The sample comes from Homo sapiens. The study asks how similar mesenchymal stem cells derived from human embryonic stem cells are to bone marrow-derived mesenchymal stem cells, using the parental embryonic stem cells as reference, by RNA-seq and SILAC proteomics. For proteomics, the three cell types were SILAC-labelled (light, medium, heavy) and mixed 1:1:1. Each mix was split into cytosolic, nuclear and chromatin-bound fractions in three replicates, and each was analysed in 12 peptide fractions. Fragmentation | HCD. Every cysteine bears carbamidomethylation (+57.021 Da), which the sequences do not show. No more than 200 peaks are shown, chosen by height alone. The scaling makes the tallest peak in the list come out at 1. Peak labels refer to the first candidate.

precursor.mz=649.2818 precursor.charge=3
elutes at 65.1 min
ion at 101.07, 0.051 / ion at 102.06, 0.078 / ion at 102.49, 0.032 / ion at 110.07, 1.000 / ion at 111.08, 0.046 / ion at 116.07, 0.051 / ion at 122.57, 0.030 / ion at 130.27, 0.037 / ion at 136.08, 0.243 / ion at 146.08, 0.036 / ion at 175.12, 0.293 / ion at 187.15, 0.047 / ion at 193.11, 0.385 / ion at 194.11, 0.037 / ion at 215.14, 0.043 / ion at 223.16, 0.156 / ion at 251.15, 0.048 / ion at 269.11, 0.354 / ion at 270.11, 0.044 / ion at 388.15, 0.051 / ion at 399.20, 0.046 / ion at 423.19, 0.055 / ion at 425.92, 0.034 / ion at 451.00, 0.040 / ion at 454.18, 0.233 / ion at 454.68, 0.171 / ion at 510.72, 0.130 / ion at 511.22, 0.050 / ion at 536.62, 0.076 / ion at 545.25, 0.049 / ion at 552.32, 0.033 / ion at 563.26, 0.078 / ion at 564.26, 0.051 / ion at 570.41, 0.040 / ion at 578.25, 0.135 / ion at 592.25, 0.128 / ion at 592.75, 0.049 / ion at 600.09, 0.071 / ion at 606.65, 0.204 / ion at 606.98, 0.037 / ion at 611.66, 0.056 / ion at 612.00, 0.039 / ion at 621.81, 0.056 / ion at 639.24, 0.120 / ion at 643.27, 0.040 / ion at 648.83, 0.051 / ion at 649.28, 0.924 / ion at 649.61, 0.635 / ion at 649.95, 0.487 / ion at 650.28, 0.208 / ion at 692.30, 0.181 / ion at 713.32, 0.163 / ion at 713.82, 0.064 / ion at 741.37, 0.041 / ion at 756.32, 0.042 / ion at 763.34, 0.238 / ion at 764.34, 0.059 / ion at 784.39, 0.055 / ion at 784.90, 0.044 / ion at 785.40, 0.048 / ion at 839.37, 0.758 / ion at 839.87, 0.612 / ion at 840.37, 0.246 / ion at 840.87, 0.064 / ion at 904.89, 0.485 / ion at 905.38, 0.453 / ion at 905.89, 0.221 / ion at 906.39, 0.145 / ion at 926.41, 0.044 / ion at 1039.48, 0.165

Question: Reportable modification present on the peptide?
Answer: No, nothing to report.

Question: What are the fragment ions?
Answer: immonium Q = 101.07, immonium E = 102.06, immonium H = 110.07, immonium H+i = 111.08, immonium Y = 136.08, y1 = 175.12, b2 = 269.11, b2+i = 270.11, b3-H2O = 388.15, b7^2 = 454.18, b7^2+i = 454.68, b8^2 = 510.72, b8^2+i = 511.22, y4-H2O = 545.25, y4 = 563.26, y4+i = 564.26, b9^2 = 592.25, precursor-H2O^3 = 643.27, precursor^3 = 649.28, precursor^3+i = 649.61, precursor^3+2i = 649.95, precursor^3+3i = 650.28, y5 = 692.30, y11^2 = 713.32, y11^2+i = 713.82, b12^2 = 756.32, y6 = 763.34, y6+i = 764.34, y13^2 = 839.37, y13^2+i = 839.87, y13^2+2i = 840.37, y13^2+3i = 840.87, y14^2 = 904.89, y14^2+i = 905.38, y14^2+2i = 905.89, y14^2+3i = 906.39, y7 = 926.41, y8 = 1039.48

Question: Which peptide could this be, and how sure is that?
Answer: HMHDRDDLYAEQMER [99%]